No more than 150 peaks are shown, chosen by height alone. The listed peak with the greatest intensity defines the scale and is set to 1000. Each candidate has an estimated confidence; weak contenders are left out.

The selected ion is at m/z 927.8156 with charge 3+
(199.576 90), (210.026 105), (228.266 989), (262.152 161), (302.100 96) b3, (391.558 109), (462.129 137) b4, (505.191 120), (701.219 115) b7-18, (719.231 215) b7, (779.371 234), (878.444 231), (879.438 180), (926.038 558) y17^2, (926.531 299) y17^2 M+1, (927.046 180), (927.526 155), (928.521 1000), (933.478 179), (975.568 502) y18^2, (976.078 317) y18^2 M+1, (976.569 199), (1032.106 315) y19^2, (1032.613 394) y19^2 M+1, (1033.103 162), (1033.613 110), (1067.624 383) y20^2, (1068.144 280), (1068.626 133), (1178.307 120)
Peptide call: N(deam)GEC(cam)DAAIVGGLNLVLRPATSLQFHK
Confidence: possible, 60%
Neutral mass: 2780.425 Da

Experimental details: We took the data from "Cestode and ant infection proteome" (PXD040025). Derived from Temnothorax nylanderi. Protease for the digest: trypsin. Spectra were acquired by HCD fragmentation; the instrument was Q Exactive HF.